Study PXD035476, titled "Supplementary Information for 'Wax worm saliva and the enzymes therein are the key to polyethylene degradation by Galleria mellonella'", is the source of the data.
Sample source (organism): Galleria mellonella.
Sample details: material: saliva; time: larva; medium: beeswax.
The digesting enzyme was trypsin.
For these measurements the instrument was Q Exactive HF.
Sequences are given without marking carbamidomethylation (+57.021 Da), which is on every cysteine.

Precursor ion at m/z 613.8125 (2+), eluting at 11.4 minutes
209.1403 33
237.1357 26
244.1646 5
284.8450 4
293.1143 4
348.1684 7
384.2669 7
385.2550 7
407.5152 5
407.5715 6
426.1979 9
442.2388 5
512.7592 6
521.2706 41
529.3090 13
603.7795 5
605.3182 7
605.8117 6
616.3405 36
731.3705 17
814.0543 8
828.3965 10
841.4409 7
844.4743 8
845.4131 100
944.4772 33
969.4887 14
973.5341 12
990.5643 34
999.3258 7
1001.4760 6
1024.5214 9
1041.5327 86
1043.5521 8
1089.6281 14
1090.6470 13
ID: GQPVNDSGSPIR, probability 99%
Modifications: none
Elemental formula: C50H83N17O19
Measured neutral mass: 1225.610 Da
Residues whose order the peaks leave open: G1-Q2, G8-S9, P10-R12
Matched peaks:
- 385.2550: y(3)
- 529.3090: y(5)
- 616.3405: y(6)
- 731.3705: y(7)
- 845.4131: y(8)
- 944.4772: y(9)
- 1041.5327: y(10)
- 521.2706: y(10)++
- 512.7592: y(10)-NH3++
- 426.1979: int(PVND)